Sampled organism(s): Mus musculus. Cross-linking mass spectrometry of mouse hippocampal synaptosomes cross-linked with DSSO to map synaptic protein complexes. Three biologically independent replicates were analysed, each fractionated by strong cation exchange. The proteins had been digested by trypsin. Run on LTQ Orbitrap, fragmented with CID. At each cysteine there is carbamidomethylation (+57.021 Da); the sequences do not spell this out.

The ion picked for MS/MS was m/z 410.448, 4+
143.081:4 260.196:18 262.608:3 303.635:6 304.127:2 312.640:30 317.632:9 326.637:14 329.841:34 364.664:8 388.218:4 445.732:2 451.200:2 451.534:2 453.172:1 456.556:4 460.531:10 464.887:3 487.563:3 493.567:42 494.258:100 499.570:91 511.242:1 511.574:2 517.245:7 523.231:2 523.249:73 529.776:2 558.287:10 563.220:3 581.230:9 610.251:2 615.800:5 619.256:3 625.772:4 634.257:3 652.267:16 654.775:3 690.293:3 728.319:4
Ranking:
1) AAEHN[+0.9840]GAPDRTEEIK (confident)
Chemical formula: C67H107N21O27; Calculated mass: 1637.7645 Da; Share of listed intensity explained: 79%; Bond coverage: 11 of 14; Protein: F-actin-uncapping protein LRRC16A (Carmil1, Q6EDY6); Protein's organism: Mus musculus
Peak annotations:
143.081 4 b2
260.196 18 y2
262.608 3 b5 2+
303.635 6 none
304.127 2 none
312.640 30 none
317.632 9 b7-H2O 2+
326.637 14 b7 2+
329.841 34 y8 3+
364.664 8 none
388.218 4 y6 2+
445.732 2 y7 2+
451.200 2 none
451.534 2 none
453.172 1 int. AEHN[+0.9840]
456.556 4 y12 3+
460.531 10 b13 3+
464.887 3 none
487.563 3 none
493.567 42 none
494.258 100 y8 2+
499.570 91 y13 3+
511.242 1 none
511.574 2 none
517.245 7 none
523.231 2 none
523.249 73 y14 3+
529.776 2 y9 2+
558.287 10 y10 2+
563.220 3 b6-H2O
581.230 9 b6
610.251 2 none
615.800 5 y11 2+
619.256 3 none
625.772 4 b12 2+
634.257 3 b7-H2O
652.267 16 b7
654.775 3 none
690.293 3 b13 2+
728.319 4 int. PDRTEE